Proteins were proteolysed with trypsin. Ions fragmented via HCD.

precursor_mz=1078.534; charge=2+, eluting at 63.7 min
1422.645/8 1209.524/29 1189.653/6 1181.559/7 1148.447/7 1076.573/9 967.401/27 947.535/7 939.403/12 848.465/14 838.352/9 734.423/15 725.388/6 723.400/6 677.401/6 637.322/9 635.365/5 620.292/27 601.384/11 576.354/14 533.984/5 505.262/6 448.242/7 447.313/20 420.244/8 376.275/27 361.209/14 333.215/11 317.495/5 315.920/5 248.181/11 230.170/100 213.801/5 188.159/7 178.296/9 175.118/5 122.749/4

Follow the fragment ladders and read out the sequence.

Precursor record: m/z 1078.534 | charge 2+ | neutral mass 2155.053 Da.

y ladder as read from the C-terminus, with water plus a proton (19.018) as the base:
y1 376.275: +357.257 = K(+229.16)
y2 447.313: +71.038 = A
y3 576.354: +129.041 = E
y4 677.401: +101.047 = T
y5 734.423: +57.022 = G
y6 848.465: +114.042 = N
y7 947.535: +99.070 = V
y8 1076.573: +129.038 = E
y9 1189.653: +113.080 = L/I
Mass difference, last y ion to MH+: 966.41 = an open gap

b series read N-terminus first; origin at a proton (1.007):
b1 361.209: +360.202 = M with the terminal +229.16
b2 448.242: +87.033 = S
b3 505.262: +57.020 = G
b4 620.292: +115.030 = D
b? 838.352: +218.060 = maybe A + M(+15.99), or M + S; order not shown
b? 967.401: +129.049 = E
b? 1209.524: +242.123 = maybe E + L/I; order not shown
b? 1422.645: +213.121 = maybe G + R, or N + V; order not shown

What the steps support is (tmt)-MSGD[218.060]ELEVNGTEAK(tmt); they leave the rest open. I and L are not distinguished.

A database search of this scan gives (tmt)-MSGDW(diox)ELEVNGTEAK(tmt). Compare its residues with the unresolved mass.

218.060 Da is W(diox), whose residues add up to 218.069.
The peptide's calculated mass is 2155.051 Da.

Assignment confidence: 90%
Peak annotations: 230.170 (intact tag), 333.215 (a1), 361.209 (b1), 376.275 (y1), 420.244 (a2), 447.313 (y2), 448.242 (b2), 505.262 (b3), 576.354 (y3), 620.292 (b4), 677.401 (y4), 734.423 (y5), 838.352 (b5), 848.465 (y6), 939.403 (a6), 947.535 (y7), 967.401 (b6), 1076.573 (y8), 1189.653 (y9), 1209.524 (b8), 1422.645 (b10)